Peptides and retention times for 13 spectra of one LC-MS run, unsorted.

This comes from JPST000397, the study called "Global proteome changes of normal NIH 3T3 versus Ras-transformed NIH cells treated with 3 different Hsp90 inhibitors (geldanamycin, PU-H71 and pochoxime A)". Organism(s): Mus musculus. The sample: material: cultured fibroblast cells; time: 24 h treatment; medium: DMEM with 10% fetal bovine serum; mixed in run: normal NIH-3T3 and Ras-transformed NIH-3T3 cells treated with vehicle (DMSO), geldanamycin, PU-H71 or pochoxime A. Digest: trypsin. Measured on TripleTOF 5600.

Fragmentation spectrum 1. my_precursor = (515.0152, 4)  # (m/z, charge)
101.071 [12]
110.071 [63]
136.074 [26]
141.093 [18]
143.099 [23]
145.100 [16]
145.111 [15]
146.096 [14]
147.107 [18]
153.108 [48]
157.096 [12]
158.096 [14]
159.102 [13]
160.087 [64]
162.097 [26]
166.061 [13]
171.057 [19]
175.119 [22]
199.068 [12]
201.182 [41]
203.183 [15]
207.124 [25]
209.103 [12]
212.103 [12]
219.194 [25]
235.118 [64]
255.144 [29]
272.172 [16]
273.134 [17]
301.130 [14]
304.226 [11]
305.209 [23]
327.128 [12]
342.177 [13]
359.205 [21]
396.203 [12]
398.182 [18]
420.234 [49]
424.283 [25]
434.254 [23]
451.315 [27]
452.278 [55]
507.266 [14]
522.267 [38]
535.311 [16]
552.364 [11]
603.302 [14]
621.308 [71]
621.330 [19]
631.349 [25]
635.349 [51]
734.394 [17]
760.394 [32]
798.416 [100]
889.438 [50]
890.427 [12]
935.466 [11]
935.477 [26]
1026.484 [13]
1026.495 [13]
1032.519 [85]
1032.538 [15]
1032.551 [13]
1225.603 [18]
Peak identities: {"y1 +R": 175.119, "y2 +P": 272.172, "y3 +S": 359.205, "y4 +Y": 522.267, "y5 +I": 635.349, "y6 +Y": 798.416, "y7 +H": 935.477, "y8 +P": 1032.519, "b1 +[iTRAQ8plex]-F": 452.278, "y2-NH3": 255.144, "y3-NH3": 342.177, "b2-H2O": 535.311, "b8-H2O²⁺": 621.308, "a1": 424.283, "internal PHY": 398.182, "Imm-Q": 101.071, "Imm-H": 110.071, "Imm-Y": 136.074}
Match: [iTRAQ8plex]-FTQDTQPHYIYSPR
Conf.: 99%
Next best: nothing close
Elution time: 26.3 minutes

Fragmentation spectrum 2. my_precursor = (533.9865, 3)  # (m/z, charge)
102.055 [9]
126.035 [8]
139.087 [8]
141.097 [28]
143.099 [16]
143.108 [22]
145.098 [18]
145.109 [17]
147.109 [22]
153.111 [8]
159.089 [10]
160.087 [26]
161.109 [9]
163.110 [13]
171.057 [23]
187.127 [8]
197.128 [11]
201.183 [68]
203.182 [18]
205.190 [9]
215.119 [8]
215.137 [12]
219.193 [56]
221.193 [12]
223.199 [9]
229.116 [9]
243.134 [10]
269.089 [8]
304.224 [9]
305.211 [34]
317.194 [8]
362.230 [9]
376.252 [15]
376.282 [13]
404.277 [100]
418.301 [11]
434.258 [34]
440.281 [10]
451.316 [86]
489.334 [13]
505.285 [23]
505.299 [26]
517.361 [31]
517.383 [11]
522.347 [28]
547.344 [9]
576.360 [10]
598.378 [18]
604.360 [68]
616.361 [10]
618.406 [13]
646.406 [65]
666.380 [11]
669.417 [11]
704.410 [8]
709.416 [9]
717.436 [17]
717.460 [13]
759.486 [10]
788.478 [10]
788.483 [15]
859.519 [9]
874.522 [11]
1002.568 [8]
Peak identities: {"y1 +K[iTRAQ8plex]": 451.316, "y2 +F": 598.378, "b1 +[iTRAQ8plex]-V": 404.277, "b2 +L": 517.361, "b3 +E": 646.406, "b4 +L": 759.486, "b5 +D": 874.522, "b6 +Q": 1002.568, "y3-NH3": 709.416, "a1": 376.282, "a3": 618.406, "Imm-E": 102.055, "intact tag": 305.211}
Match: [iTRAQ8plex]-VLELDQFK[iTRAQ8plex]
Conf.: 99%
Next best: nothing close
Elution time: 39.4 minutes

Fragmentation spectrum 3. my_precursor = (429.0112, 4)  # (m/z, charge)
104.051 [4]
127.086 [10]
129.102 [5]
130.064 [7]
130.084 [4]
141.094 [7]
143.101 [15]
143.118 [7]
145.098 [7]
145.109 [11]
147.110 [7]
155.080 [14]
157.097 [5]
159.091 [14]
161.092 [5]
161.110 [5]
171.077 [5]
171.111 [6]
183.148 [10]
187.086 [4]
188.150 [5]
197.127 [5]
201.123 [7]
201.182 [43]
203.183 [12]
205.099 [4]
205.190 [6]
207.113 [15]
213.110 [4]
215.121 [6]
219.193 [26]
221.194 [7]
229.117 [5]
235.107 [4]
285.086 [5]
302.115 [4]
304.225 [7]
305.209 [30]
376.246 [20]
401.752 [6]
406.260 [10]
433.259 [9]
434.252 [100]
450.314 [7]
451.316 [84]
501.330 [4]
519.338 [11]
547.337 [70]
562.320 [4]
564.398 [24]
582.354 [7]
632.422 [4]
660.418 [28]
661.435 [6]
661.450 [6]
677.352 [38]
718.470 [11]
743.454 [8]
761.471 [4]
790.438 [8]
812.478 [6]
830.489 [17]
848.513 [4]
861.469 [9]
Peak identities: {"y1 +K[iTRAQ8plex]": 451.316, "y2 +L": 564.398, "y3 +P": 661.450, "y4 +G": 718.470, "b1 +[iTRAQ8plex]-E": 434.252, "b2 +L": 547.337, "b3 +L": 660.418, "b4 +T": 761.471, "b4-H2O": 743.454, "b5-H2O": 830.489, "a1": 406.260, "a2": 519.338, "a3": 632.422, "internal GP-CO": 127.086, "internal GP": 155.080, "internal SF-CO": 207.113, "internal SF": 235.107, "intact tag": 305.209}
Match: [iTRAQ8plex]-ELLTSFGPLK[iTRAQ8plex]
Conf.: 99%
Next best: nothing close
Elution time: 40.7 minutes

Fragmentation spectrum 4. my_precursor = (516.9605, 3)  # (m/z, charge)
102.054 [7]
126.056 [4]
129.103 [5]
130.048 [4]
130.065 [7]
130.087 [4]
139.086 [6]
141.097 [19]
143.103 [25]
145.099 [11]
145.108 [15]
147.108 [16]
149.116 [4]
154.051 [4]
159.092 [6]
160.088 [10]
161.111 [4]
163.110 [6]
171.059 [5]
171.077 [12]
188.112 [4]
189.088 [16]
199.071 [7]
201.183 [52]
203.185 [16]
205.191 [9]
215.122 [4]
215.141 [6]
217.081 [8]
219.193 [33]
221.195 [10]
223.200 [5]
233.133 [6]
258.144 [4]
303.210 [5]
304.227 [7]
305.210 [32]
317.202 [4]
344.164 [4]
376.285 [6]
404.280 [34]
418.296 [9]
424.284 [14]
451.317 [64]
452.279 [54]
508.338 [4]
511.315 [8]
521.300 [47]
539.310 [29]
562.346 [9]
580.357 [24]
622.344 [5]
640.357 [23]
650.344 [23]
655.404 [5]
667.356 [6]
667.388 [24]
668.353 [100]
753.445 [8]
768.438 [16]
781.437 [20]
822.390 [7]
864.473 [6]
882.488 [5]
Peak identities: {"y1 +K[iTRAQ8plex]": 451.317, "y2 +E": 580.357, "y3 +S": 667.388, "y4 +T": 768.438, "b1 +[iTRAQ8plex]-F": 452.279, "b2 +S": 539.310, "b3 +E": 668.353, "b4 +L": 781.437, "b5 +T": 882.488, "y2-H2O": 562.346, "b2-H2O": 521.300, "b3-H2O": 650.344, "b5-H2O": 864.473, "a1": 424.284, "a2": 511.315, "a3": 640.357, "a4": 753.445, "internal TS-H2O": 171.077, "internal TS": 189.088, "internal SE-H2O": 199.071, "internal SE": 217.081, "Imm-E": 102.054, "intact tag": 305.210}
Match: [iTRAQ8plex]-FSELTSEK[iTRAQ8plex]
Conf.: 99%
Next best: nothing close
Elution time: 29.3 minutes

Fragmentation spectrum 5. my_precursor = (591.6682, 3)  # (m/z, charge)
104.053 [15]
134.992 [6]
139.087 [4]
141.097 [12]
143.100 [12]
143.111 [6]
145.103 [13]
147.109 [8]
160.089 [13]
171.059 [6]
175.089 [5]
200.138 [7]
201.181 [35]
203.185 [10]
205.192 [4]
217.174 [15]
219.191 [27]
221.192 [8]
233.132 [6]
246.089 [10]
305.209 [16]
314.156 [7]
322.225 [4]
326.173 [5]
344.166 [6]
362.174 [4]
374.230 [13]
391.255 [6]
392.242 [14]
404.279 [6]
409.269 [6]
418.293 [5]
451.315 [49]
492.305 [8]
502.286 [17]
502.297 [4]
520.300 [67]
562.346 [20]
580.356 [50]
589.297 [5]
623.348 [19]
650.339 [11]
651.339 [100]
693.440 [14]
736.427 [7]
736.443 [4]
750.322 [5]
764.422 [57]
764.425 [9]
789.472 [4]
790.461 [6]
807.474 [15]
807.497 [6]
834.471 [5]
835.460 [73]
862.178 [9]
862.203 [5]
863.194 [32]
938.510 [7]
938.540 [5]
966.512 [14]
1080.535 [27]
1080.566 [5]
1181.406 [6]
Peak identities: {"y1 +K[iTRAQ8plex]": 451.315, "y2 +E": 580.356, "y3 +I": 693.440, "b1 +[iTRAQ8plex]-S": 392.242, "b2 +Q": 520.300, "b3 +M": 651.339, "b4 +L": 764.425, "b5 +A": 835.460, "b7 +MN": 1080.535, "y2-H2O": 562.346, "y4-H2O": 789.472, "y4-NH3": 790.461, "b2-H2O": 502.286, "a2": 492.305, "a3": 623.348, "a4": 736.427, "internal MN": 246.089, "Imm-M": 104.053, "intact tag": 305.209}
Match: [iTRAQ8plex]-SQMLAMNIEK[iTRAQ8plex]
Conf.: 90%
Next best: nothing close
Elution time: 32.2 minutes

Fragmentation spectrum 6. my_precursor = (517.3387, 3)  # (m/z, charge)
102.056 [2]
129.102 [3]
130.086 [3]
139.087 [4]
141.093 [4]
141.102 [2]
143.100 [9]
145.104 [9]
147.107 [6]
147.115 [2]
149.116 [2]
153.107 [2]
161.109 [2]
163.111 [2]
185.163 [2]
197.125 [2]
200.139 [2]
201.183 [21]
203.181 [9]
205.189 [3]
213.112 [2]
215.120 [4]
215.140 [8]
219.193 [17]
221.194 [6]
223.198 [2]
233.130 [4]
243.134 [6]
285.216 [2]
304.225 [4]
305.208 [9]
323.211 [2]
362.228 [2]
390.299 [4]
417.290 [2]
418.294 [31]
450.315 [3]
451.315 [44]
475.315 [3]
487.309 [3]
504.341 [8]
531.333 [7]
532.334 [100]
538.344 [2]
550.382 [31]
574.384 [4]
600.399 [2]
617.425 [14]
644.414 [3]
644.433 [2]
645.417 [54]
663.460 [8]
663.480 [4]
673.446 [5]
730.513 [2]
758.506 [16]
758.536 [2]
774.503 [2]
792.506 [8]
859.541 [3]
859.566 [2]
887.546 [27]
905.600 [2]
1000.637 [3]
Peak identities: {"y1 +K[iTRAQ8plex]": 451.315, "y2 +V": 550.382, "y3 +I": 663.480, "y4 +E": 792.506, "y5 +L": 905.600, "b1 +[iTRAQ8plex]-L": 418.294, "b2 +N": 532.334, "b3 +I": 645.417, "b4 +L": 758.506, "b5 +E": 887.546, "b6 +I": 1000.637, "y4-H2O": 774.503, "a1": 390.299, "a2": 504.341, "a3": 617.425, "a4": 730.513, "internal LE-CO": 215.140, "internal LE": 243.134, "intact tag": 305.208}
Match: [iTRAQ8plex]-LNILEIVK[iTRAQ8plex]
Conf.: 99%
Next best: nothing close
Elution time: 46.0 minutes

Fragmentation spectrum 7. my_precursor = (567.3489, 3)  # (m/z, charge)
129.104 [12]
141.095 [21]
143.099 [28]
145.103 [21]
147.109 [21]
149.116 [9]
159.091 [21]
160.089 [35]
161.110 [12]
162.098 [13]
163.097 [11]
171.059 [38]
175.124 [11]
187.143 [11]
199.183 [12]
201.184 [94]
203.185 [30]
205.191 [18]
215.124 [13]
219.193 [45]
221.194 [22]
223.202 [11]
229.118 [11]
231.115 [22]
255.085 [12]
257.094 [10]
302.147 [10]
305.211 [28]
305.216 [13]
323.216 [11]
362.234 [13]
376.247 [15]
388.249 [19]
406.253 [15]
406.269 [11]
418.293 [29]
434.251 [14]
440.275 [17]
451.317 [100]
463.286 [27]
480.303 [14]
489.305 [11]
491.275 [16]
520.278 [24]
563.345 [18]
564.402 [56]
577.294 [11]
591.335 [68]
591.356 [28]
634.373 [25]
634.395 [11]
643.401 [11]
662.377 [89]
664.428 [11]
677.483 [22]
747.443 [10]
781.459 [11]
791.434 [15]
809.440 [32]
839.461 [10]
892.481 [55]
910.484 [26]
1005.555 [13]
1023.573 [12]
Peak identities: {"y1 +K[iTRAQ8plex]": 451.317, "y2 +L": 564.402, "y3 +L": 677.483, "b1 +[iTRAQ8plex]-T": 406.253, "b2 +G": 463.286, "b3 +Q": 591.335, "b4 +A": 662.377, "b5 +F": 809.440, "b6 +T": 910.484, "b7 +L": 1023.573, "b5-H2O": 791.434, "b6-H2O": 892.481, "b7-H2O": 1005.555, "a3": 563.345, "intact tag": 305.211}
Match: [iTRAQ8plex]-TGQAFTLLLK[iTRAQ8plex]
Conf.: 90%
Next best: nothing close
Elution time: 40.4 minutes

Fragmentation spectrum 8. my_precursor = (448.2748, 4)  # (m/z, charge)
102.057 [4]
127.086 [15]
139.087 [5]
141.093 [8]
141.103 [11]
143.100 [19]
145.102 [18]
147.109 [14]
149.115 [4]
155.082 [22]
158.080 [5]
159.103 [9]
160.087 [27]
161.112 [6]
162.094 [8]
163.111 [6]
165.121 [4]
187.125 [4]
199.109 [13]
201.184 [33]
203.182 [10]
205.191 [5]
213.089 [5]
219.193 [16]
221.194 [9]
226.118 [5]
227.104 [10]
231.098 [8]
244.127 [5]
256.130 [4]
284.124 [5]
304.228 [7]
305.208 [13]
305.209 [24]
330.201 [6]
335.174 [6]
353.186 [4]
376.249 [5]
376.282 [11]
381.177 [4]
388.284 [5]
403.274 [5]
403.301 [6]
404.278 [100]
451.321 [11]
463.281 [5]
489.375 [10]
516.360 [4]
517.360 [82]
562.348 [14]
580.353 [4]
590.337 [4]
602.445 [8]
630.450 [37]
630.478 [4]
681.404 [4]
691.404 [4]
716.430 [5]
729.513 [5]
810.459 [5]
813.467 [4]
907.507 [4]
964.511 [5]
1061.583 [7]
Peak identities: {"y3 +K[iTRAQ8plex]ET": 681.404, "y4 +E": 810.459, "y5 +P": 907.507, "y6 +G": 964.511, "y7 +P": 1061.583, "b1 +[iTRAQ8plex]-V": 404.278, "b2 +L": 517.360, "b3 +L": 630.450, "b4 +V": 729.513, "y1-H2O": 102.057, "y2-H2O": 231.098, "a1": 376.282, "a2": 489.375, "a3": 602.445, "internal GPE": 284.124, "internal PGPE": 381.177, "internal PGPEK[iTRAQ8plex]": 813.467, "intact tag": 305.209}
Match: [iTRAQ8plex]-VLLVPGPEK[iTRAQ8plex]ET
Conf.: 99%
Next best: nothing close
Elution time: 31.0 minutes

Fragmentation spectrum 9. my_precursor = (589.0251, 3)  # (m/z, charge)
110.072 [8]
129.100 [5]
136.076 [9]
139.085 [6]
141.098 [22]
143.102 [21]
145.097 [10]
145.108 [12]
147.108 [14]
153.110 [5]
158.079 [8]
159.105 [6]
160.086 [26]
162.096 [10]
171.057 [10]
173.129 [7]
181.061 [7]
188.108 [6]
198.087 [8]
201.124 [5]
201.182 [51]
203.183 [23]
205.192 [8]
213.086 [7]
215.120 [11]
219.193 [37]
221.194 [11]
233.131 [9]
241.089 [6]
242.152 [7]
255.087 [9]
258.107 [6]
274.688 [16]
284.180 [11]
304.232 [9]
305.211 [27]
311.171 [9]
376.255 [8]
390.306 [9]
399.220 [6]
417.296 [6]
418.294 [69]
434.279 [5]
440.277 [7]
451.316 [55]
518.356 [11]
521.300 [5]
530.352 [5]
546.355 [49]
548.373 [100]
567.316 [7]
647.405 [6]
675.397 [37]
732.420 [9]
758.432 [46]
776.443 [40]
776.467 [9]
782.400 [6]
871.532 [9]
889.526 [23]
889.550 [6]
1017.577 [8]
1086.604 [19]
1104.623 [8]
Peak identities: {"y1 +K[iTRAQ8plex]": 451.316, "y2 +P": 548.373, "y2²⁺": 274.688, "b1 +[iTRAQ8plex]-L": 418.294, "b2 +Q": 546.355, "b3 +E": 675.397, "b4 +T": 776.443, "b5 +L": 889.526, "b6 +Q": 1017.577, "b7 +S": 1104.623, "b4-H2O": 758.432, "b7-H2O": 1086.604, "a1": 390.306, "a2": 518.356, "a3": 647.405, "internal SL-CO": 173.129, "internal SL": 201.124, "internal QE": 258.107, "intact tag": 305.211}
Match: [iTRAQ8plex]-LQETLQSLPK[iTRAQ8plex]
Conf.: 99%
Next best: nothing close
Elution time: 36.4 minutes

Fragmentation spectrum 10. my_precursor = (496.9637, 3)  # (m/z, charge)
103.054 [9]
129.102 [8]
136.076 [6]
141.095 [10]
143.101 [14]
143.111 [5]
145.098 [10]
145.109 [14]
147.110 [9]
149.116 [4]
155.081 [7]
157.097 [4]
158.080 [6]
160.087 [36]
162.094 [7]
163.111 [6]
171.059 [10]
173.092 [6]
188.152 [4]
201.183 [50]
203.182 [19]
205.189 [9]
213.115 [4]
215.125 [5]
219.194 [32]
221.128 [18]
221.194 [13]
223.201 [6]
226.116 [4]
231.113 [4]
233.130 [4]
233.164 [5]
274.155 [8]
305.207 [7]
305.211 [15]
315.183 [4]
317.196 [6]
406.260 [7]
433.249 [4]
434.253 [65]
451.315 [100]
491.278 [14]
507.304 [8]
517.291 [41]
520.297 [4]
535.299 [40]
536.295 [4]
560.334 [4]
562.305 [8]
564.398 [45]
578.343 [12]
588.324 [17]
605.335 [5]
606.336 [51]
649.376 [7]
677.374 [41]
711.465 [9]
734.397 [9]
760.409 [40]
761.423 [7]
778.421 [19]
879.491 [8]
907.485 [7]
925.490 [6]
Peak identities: {"y1 +K[iTRAQ8plex]": 451.315, "y2 +L": 564.398, "y3 +F": 711.465, "b1 +[iTRAQ8plex]-E": 434.253, "b2 +T": 535.299, "b3 +A": 606.336, "b4 +A": 677.374, "b5 +T": 778.421, "b6 +F": 925.490, "b2-H2O": 517.291, "b3-H2O": 588.324, "b5-H2O": 760.409, "a1": 406.260, "a2": 507.304, "a3": 578.343, "a4": 649.376, "internal TA-CO": 145.098, "internal TA-H2O": 155.081, "internal TA": 173.092, "intact tag": 305.211}
Match: [iTRAQ8plex]-ETAATFLK[iTRAQ8plex]
Conf.: 99%
Next best: nothing close
Elution time: 26.9 minutes

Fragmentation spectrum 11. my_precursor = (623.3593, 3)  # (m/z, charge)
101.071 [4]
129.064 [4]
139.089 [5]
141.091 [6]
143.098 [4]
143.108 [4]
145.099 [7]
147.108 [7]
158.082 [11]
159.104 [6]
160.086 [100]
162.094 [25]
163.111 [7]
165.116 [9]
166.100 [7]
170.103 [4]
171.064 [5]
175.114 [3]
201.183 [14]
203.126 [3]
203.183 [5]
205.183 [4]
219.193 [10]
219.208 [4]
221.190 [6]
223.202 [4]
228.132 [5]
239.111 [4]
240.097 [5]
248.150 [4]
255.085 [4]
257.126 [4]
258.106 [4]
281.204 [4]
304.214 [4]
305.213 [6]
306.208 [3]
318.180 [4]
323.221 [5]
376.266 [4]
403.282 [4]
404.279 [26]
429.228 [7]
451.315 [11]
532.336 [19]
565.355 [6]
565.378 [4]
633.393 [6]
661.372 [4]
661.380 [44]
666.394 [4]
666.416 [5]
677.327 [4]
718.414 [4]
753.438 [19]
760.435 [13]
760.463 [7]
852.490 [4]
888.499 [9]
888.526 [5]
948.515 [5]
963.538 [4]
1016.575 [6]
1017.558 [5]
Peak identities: {"y1 +K[iTRAQ8plex]": 451.315, "y2 +N": 565.355, "y3 +T": 666.416, "y4 +S": 753.438, "y5 +V": 852.490, "b1 +[iTRAQ8plex]-V": 404.279, "b2 +Q": 532.336, "b3 +E": 661.380, "b4 +V": 760.463, "b5 +Q": 888.499, "b6 +Q": 1016.575, "y6-NH3": 963.538, "a3": 633.393, "Imm-Q": 101.071, "intact tag": 305.213}
Match: [iTRAQ8plex]-VQEVQQVSTNK[iTRAQ8plex]
Conf.: 99%
Next best: nothing close
Elution time: 23.9 minutes

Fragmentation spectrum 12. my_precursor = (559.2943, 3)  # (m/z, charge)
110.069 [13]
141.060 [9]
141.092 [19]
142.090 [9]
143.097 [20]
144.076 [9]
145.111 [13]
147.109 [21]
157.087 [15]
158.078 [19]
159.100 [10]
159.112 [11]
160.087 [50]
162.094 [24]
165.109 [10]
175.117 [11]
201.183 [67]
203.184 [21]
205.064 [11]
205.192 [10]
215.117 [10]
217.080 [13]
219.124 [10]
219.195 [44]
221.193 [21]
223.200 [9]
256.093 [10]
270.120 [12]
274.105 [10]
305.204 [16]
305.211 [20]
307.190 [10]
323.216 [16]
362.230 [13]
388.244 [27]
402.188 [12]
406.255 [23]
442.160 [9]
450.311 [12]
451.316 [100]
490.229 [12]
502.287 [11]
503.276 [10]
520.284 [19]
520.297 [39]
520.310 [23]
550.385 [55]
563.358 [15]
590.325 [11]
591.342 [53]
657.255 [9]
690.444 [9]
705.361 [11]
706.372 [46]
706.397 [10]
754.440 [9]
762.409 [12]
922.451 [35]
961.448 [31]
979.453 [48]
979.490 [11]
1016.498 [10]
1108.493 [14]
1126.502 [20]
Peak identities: {"y1 +K[iTRAQ8plex]": 451.316, "y2 +V": 550.385, "y4 +GM[Oxidation]": 754.440, "b1 +[iTRAQ8plex]-T": 406.255, "b2 +N": 520.297, "b3 +A": 591.342, "b4 +D": 706.372, "b6 +TD": 922.451, "b7 +G": 979.453, "b8 +M[Oxidation]": 1126.502, "y4-CH4SO": 690.444, "b2-H2O": 502.287, "b2-NH3": 503.276, "b7-H2O": 961.448, "b8-H2O": 1108.493, "intact tag": 305.211}
Match: [iTRAQ8plex]-TNADTDGM[Oxidation]VK[iTRAQ8plex]
Conf.: 99%
Next best: nothing close
Elution time: 12.0 minutes

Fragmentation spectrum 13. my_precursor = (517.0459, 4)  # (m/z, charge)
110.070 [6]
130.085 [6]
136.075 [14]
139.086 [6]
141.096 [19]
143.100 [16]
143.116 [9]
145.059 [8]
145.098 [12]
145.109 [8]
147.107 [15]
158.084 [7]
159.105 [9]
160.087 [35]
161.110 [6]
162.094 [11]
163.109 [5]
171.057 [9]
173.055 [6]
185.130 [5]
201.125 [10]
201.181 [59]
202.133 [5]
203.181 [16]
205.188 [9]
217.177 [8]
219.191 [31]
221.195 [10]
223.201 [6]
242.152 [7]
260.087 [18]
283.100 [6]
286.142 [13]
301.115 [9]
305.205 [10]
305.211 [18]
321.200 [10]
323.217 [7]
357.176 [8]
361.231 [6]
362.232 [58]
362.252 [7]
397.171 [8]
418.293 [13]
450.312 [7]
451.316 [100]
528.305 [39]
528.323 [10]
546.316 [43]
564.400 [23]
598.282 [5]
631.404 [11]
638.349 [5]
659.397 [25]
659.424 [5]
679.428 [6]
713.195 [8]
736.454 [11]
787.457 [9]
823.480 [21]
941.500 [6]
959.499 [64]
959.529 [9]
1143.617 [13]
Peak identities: {"y1 +K[iTRAQ8plex]": 451.316, "y2 +I": 564.400, "y3 +D": 679.428, "y4 +G": 736.454, "y5 +S": 823.480, "b1 +[iTRAQ8plex]-G": 362.232, "b3 +PS": 546.316, "b4 +L": 659.397, "b5 +Q": 787.457, "b7 +GD": 959.499, "b9 +LA": 1143.617, "b3-H2O": 528.305, "b7-H2O": 941.500, "a4": 631.404, "internal SG": 145.059, "internal GD": 173.055, "internal SGD": 260.087, "internal QGD": 301.115, "internal GDLA": 357.176, "internal PSLQGD": 598.282, "intact tag": 305.211}
Match: [iTRAQ8plex]-GPSLQGDLAVSGDIK[iTRAQ8plex]
Conf.: 99%
Next best: nothing close
Elution time: 31.9 minutes